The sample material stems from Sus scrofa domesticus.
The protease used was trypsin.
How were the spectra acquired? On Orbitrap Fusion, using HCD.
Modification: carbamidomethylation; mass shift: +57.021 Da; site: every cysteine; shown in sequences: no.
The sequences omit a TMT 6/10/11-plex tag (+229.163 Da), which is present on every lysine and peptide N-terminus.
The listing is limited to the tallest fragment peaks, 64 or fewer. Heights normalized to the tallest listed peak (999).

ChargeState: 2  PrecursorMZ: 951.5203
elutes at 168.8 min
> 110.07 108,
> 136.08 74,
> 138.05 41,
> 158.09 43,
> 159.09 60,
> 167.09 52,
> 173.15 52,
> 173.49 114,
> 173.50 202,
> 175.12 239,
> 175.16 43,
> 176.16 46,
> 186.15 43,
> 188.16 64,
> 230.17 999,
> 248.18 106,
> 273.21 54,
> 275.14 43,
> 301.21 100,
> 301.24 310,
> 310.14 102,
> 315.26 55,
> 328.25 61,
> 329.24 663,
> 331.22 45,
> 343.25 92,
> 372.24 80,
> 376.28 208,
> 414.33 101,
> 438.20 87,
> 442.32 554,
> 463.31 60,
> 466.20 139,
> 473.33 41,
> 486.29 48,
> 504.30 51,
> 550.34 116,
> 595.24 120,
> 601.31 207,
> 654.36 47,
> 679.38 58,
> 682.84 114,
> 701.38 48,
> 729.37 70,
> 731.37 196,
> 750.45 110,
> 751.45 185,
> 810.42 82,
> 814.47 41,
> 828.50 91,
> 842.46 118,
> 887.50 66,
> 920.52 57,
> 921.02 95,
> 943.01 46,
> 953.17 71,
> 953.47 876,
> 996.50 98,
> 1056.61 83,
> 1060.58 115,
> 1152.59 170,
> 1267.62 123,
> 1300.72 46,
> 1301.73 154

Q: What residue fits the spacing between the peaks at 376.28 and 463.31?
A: Measured gap 87.03 versus residue mass 87.03: a match to serine (S).

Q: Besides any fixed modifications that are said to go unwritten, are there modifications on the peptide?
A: Modifications to report: none.

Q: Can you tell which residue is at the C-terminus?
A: Lysine, i.e. K.

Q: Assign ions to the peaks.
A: 376.28 (y1 +K), 463.31 (y2 +S), 550.34 (y3 +S), 679.38 (y4 +E), 810.42 (y5 +M), 996.50 (y6 +W), 1152.59 (y8 +GV), 329.24 (b1 +V), 442.32 (b2 +L), 301.24 (a1), 414.33 (a2), 159.09 (immonium W), 230.17 (intact tag)

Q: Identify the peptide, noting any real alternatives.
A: VLPPNGVWMESSK (0.90)